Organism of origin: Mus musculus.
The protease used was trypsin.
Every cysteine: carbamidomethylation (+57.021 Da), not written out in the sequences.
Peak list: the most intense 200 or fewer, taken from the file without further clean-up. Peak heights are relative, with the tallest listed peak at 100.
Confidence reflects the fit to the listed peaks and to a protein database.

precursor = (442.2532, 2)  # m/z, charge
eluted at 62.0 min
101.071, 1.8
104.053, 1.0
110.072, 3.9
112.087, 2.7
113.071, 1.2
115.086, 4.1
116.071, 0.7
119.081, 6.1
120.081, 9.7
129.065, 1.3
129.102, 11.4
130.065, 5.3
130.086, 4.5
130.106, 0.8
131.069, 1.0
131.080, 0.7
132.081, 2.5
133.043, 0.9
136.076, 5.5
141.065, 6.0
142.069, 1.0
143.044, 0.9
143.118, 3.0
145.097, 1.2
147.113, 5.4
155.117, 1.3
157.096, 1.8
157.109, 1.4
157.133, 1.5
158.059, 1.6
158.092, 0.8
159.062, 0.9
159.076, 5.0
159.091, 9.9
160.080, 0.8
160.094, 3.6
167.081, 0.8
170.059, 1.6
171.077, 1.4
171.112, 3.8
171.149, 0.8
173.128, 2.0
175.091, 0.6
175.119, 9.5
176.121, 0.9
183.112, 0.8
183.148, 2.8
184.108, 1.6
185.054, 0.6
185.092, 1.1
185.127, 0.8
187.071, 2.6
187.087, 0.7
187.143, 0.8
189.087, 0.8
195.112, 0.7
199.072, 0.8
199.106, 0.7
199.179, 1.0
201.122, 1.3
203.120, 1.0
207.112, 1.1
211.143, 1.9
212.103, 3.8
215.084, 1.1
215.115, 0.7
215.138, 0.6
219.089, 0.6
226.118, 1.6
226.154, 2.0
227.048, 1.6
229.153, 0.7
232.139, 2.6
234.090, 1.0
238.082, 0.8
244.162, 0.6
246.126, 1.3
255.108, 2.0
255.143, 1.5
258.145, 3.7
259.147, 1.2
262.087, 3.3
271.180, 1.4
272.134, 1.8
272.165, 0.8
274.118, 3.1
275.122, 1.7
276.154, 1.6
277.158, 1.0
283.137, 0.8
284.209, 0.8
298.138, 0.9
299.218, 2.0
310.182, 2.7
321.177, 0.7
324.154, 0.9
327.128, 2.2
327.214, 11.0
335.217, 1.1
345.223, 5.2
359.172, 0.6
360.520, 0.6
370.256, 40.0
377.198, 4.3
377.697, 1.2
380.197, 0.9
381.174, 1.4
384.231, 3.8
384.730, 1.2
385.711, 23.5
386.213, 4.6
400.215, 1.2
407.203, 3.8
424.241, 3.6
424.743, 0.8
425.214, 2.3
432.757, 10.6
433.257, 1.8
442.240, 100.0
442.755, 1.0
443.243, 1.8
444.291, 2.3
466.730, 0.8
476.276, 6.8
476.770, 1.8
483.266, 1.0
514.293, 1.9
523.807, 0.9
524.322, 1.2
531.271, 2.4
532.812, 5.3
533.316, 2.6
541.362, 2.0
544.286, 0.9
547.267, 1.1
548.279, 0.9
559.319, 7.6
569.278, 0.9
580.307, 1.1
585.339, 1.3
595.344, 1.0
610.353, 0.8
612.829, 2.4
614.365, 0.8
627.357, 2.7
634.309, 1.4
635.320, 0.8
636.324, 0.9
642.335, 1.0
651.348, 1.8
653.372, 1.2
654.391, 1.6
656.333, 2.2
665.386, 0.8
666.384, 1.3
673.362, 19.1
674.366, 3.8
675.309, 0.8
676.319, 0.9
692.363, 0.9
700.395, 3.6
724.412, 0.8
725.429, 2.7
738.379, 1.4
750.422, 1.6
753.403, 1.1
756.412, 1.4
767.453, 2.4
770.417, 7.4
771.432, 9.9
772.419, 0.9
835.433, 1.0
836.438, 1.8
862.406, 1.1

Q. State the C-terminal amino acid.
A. Arginine, written R.

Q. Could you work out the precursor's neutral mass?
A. 882.492 Da, calculated as (m/z − 1.00728) × 2.

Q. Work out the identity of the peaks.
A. 112.087 = imm(R-NH3); 157.109 = y1-H2O; 158.092 = y1-NH3; 175.119 = y1; 176.121 = y1 isotope; 183.148 = a2; 211.143 = b2; 215.115 = y2-NH3; 232.139 = y2; 327.128 = int PNS(fo); 327.214 = y3-H2O; 345.223 = y3; 377.198 = y7-NH3²⁺; 377.697 = y7-NH3²⁺ isotope; 385.711 = y7²⁺; 386.213 = y7²⁺ isotope; 444.291 = y4; 559.319 = y5; 656.333 = y6-NH3; 673.362 = y6; 674.366 = y6 isotope; 692.363 = b7-NH3; 770.417 = y7

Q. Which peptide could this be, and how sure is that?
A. LPNS(fo)VLGR
Confidence: 90%

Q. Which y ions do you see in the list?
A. y1, y2, y3, y4, y5, y6 and y7.